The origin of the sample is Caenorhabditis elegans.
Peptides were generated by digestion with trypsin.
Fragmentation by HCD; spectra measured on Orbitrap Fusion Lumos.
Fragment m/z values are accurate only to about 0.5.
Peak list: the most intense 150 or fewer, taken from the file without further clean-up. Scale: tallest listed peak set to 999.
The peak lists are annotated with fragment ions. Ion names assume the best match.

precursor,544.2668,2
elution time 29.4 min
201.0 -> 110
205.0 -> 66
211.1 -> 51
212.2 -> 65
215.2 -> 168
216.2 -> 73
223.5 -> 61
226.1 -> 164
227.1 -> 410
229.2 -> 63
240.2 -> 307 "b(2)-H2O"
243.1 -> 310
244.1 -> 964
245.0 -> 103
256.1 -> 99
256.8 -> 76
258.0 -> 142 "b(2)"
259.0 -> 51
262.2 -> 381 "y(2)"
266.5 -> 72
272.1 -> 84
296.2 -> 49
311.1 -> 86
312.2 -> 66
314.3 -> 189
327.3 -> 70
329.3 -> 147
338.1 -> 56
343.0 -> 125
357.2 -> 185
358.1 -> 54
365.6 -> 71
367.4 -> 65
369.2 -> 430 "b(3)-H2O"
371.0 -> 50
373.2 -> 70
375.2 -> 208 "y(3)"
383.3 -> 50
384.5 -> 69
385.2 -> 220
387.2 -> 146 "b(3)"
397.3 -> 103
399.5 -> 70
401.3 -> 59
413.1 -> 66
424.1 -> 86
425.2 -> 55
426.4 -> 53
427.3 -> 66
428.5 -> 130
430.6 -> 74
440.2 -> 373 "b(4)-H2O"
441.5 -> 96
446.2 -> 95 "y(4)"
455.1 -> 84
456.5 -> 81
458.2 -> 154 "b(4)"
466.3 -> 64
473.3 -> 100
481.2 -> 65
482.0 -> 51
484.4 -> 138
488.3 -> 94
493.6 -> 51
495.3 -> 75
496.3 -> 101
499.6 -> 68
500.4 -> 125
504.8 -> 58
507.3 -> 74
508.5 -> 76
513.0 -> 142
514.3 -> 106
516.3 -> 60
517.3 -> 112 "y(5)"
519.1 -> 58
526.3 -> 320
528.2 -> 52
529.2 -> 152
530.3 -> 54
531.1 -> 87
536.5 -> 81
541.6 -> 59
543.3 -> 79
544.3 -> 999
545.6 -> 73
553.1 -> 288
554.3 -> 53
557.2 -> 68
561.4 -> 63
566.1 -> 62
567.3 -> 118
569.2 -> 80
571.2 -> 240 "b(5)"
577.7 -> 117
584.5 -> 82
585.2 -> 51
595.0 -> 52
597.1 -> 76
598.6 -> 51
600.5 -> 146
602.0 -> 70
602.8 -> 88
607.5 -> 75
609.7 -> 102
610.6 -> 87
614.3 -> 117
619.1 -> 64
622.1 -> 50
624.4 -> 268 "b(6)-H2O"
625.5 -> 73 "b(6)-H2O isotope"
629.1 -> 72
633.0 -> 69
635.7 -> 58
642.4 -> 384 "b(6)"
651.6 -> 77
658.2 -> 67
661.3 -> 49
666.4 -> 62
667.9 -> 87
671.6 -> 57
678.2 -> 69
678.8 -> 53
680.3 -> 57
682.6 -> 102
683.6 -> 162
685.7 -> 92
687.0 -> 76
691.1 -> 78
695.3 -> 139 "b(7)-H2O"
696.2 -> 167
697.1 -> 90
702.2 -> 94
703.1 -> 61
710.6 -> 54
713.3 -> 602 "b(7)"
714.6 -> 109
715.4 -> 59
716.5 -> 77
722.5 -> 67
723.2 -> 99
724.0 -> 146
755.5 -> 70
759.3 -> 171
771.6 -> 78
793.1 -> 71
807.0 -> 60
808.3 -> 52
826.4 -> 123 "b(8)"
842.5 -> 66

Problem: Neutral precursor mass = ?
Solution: It is 1086.519 Da, since (m/z − 1.00728) × 2 gives that value.

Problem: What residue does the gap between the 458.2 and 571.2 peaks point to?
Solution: Observed difference: 113.0. Matching residue: leucine or isoleucine (L/I). Residue mass: 113.1.

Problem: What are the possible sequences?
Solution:
#1 EQEALAALEN	very high

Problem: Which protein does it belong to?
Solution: Probable ATP synthase subunit g 2, mitochondrial (asg-2, Q18803), residues 122 to 131.

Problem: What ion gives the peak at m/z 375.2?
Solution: m/z 375.2 corresponds to y(3), i.e. the last 3 residues (LEN), charge 1+.

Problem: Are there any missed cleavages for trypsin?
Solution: Zero missed sites.

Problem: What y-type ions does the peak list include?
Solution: y2, y3, y4 and y5.